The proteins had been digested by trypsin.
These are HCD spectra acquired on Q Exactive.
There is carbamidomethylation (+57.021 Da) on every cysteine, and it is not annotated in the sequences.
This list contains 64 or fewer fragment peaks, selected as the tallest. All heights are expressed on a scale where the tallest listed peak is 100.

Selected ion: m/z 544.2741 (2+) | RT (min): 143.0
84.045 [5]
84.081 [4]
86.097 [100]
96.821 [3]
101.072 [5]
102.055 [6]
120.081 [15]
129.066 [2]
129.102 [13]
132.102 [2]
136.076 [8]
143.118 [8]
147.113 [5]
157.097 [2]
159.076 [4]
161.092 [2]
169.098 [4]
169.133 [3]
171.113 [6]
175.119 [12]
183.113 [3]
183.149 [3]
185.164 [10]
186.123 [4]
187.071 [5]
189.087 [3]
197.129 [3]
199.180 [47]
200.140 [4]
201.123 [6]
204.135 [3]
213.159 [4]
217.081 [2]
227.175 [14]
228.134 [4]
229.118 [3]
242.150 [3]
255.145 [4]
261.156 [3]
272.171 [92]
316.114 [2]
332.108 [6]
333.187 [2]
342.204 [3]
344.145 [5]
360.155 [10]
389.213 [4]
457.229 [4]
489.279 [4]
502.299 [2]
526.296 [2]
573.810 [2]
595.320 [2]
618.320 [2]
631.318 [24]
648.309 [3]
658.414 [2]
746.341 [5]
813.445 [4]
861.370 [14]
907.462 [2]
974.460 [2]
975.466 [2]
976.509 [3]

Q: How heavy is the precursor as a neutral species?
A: 1086.534 Da; that is (m/z − 1.00728) times 2.

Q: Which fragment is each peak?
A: [(175.12, "y1 +R"), (272.17, "y2 +P"), (631.32, "y5 +PFD"), (746.34, "y6 +D"), (861.37, "y7 +D"), (974.46, "y8 +L"), (227.18, "b2 +LL"), (342.20, "b3 +D"), (457.23, "b4 +D"), (255.15, "y2-NH3"), (199.18, "a2"), (201.12, "int LD-CO"), (229.12, "int LD"), (344.15, "int LDD"), (360.16, "int DPF"), (86.10, "immonium L/I"), (120.08, "immonium F"), (975.47, "y8 isotope")]

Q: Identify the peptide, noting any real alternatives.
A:
1) LLDDPFDPR, almost certain